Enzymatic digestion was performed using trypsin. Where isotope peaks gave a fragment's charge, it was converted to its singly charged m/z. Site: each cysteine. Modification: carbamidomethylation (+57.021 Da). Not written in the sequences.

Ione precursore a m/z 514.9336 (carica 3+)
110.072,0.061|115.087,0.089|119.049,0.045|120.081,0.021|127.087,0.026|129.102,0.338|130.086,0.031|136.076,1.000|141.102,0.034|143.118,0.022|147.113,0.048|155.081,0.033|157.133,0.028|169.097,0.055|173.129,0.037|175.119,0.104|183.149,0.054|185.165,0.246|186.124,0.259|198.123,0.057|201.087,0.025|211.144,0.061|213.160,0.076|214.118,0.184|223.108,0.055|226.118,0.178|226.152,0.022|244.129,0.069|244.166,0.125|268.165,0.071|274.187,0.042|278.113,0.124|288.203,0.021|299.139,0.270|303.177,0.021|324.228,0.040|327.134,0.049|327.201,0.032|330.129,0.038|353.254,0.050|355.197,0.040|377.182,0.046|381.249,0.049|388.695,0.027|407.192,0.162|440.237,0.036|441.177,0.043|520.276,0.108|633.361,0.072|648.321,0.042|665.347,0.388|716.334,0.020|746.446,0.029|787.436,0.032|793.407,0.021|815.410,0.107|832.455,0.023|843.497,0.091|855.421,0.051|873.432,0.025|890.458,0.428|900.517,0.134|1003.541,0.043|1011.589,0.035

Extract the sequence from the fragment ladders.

Precursor m/z = 514.9336, charge = 3+, neutral mass = 1541.779 Da.

Beginning at water plus a proton (19.018), read the y ions from the C-terminus:
y1 175.119: +156.101 = R
y2 303.177: +128.058 = Q
y3 440.237: +137.060 = H
y5 665.347: +225.110 = a mass that would fit P + Q
y6 793.407: +128.060 = Q
y7 890.458: +97.051 = P
y8 1003.541: +113.083 = L/I
MH+ - last y ion: 539.25 = an unassigned stretch

b series, reading in from the N-terminus, initial value a proton (1.007):
b2 327.134: +326.127 = a gap consistent with Y + Y
b3 441.177: +114.043 = N

Joining the ladders at b 441.177 and y 1003.541: 99.08 = V

What the steps support is <gap 326.127>NVLPQ<gap 225.110>HQR; they leave the rest open. Mass does not tell L from I, so L stands for either.

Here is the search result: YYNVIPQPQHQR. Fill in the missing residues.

326.127: YY, 326.127 by calculation
225.110: PQ, 225.111 by calculation
Total: 1541.774 Da calculated, 1541.779 Da from the precursor.

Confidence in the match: almost certain
Peak labels:
110.072 → imm(H)
136.076 → imm(Y)
175.119 → y1
183.149 → internal IP-28
185.165 → internal VI-28
186.124 → internal NV-28
198.123 → internal PQ-28
211.144 → internal IP
213.160 → internal VI
214.118 → internal NV
226.118 → internal PQ
278.113 → internal YN
299.139 → a2
303.177 → y2
327.134 → b2
327.201 → internal NVI
377.182 → internal YNV
388.695 → y6-17^2
440.237 → y3
441.177 → b3
648.321 → y5-17
665.347 → y5
793.407 → y6
873.432 → y7-17
890.458 → y7
1003.541 → y8